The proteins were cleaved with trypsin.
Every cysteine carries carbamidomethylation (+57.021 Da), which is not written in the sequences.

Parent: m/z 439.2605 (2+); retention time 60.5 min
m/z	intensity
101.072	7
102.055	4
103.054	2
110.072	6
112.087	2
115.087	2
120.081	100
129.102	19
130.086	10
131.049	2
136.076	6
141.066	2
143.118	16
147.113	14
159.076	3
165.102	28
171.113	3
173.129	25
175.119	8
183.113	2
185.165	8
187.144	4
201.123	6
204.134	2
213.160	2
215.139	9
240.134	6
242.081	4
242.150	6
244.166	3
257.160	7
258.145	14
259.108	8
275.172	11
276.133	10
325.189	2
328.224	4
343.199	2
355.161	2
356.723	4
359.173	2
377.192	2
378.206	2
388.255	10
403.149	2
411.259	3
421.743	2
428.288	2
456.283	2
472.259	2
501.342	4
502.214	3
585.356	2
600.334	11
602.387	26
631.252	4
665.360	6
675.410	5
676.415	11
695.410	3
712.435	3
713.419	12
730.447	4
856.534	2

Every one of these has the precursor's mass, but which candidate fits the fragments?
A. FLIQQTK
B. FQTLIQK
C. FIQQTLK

It's B: FQTLIQK.

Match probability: 0.98
Labelled peaks: Imm-F 120.081, y5 602.387, y1-H2O 129.102, y2-NH3 258.145, y1 147.113, y6-NH3 713.419, y2 275.172, b2 276.133, y3 388.255, y1-NH3 130.086, internal TL 215.139, b2-NH3 259.108, y2-H2O 257.160, Imm-Q 101.072, internal IQ 242.150, y4 501.342, y6 730.447, internal TL-CO 187.144, y6-H2O++ 356.723, internal TLI 328.224, y6-H2O 712.435, b3-H2O 359.173, internal QTLI 456.283, y5-NH3 585.356, internal QTL 343.199, internal QTL-H2O 325.189, b4-H2O 472.259